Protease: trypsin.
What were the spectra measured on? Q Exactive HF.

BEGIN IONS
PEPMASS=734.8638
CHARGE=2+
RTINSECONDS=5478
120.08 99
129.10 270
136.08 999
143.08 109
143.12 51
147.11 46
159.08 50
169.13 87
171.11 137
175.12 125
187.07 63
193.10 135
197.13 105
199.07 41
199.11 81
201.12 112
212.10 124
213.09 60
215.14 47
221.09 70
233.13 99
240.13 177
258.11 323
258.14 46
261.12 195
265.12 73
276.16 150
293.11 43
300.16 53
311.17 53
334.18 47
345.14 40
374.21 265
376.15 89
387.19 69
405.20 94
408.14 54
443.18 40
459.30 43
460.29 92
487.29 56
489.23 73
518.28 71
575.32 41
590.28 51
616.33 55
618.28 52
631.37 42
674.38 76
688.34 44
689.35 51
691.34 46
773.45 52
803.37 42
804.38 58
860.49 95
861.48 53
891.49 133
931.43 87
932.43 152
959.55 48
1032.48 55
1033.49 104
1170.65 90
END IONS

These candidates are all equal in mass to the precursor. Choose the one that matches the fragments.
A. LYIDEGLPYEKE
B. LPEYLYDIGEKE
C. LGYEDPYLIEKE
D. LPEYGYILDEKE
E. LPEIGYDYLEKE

The peptide is LGYEDPYLIEKE (C).

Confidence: 99%
Fragment annotation:
- immonium Y, 136.08
- a2, 143.12
- b2, 171.11
- y2-H2O, 258.14
- y2, 276.16
- b3, 334.18
- int(PYL), 374.21
- int(DPY), 376.15
- y3-H2O, 387.19
- y3, 405.20
- int(YED), 408.14
- int(PYLI), 487.29
- int(DPYL), 489.23
- y4, 518.28
- y5, 631.37
- y7, 891.49